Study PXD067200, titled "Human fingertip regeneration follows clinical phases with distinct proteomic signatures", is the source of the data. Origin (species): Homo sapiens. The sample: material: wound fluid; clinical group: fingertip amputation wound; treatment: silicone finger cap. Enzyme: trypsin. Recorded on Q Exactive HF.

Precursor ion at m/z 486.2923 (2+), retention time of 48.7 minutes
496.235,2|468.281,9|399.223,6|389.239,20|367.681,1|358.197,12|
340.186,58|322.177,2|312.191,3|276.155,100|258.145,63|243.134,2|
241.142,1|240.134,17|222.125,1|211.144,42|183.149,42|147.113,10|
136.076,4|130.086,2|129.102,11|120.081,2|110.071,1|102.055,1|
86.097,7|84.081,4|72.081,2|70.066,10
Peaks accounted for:
147.113 → y1
276.155 → y2
389.239 → y3
399.223 → b3
130.086 → y1-NH3
222.125 → y4-NH3²⁺
129.102 → a1
258.145 → a2
243.134 → int EL
84.081 → Imm-K-NH3
86.097 → Imm-L/I
102.055 → Imm-E
Best hit: K[+27.9949]ELLALEK (doubtful, 30%) or [+27.9949]-KELLALEK (doubtful, 30%) or something else (tentative, 40%)
The site of the modification is ambiguous.
Precursor neutral mass: 970.570 Da